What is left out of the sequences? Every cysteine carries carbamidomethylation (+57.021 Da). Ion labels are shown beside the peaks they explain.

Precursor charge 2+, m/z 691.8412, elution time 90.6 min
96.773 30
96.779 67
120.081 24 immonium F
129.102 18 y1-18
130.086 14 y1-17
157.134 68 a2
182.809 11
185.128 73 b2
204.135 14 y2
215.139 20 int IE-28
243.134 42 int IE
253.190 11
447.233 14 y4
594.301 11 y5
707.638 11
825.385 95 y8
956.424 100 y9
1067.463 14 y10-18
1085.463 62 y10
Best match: LAIEMGSSFGWGK
Match confidence: 99%
Formula: C63H95N15O18S | Monoisotopic mass: 1381.6700 Da | Precursor error: -1.6 ppm | Bonds covered: 7 of 12 | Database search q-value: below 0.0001 | Residues whose order the peaks leave open: L1-A2, G6-S8, G10-W11, G12-K13

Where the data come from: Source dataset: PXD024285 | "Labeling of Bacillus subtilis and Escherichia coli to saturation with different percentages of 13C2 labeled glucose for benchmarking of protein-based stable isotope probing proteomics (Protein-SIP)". Organisms in this study: Escherichia coli and Bacillus subtilis subsp. subtilis 6051-HGW. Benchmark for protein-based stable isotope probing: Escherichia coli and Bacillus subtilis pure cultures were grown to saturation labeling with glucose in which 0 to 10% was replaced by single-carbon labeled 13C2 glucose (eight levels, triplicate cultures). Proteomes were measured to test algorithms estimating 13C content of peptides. Recorded for this sample: strain: ATCC 6051; material: cells; medium: Bacillus minimal medium with glucose; treatment: glucose-2-13C labeling; dose: 0% 13C2 glucose (natural abundance). The protease used was trypsin. Mass spectrometer: Q Exactive Plus. Fragmentation method: HCD.